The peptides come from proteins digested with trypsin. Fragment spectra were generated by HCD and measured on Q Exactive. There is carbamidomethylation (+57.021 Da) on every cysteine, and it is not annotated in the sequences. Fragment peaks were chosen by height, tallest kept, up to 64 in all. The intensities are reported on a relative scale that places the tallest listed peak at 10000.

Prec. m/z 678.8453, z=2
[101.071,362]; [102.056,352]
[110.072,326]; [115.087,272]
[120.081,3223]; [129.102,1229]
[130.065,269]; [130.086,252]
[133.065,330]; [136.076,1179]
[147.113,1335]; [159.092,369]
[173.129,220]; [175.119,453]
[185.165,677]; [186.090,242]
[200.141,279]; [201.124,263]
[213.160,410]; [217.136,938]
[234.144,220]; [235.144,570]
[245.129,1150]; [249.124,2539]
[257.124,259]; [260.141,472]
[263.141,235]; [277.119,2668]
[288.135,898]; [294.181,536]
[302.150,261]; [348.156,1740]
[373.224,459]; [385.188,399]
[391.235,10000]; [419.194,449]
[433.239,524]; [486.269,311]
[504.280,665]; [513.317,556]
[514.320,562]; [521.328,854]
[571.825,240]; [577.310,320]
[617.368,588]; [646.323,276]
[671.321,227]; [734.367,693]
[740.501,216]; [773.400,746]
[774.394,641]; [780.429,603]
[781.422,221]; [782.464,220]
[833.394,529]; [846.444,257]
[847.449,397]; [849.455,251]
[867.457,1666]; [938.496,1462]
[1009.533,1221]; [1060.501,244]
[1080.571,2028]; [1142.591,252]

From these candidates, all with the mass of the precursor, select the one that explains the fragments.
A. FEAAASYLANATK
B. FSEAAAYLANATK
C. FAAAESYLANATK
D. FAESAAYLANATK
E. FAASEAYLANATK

Option A: FEAAASYLANATK. How many b and y ions does each candidate match? 12 for A, 5 for B, 6 for C, 7 for D and 5 for E.

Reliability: high
Annotated peaks: 102.056 = Imm-E, 120.081 = Imm-F, 129.102 = y1-H2O, 130.086 = y1-NH3, 136.076 = Imm-Y, 147.113 = y1, 186.090 = internal AN, 249.124 = a2, 257.124 = internal ANA, 277.119 = b2, 348.156 = b3, 419.194 = b4, 433.239 = y4, 486.269 = y5-H2O, 504.280 = y5, 617.368 = y6, 780.429 = y7, 849.455 = y8-H2O, 867.457 = y8, 938.496 = y9, 1009.533 = y10, 1080.571 = y11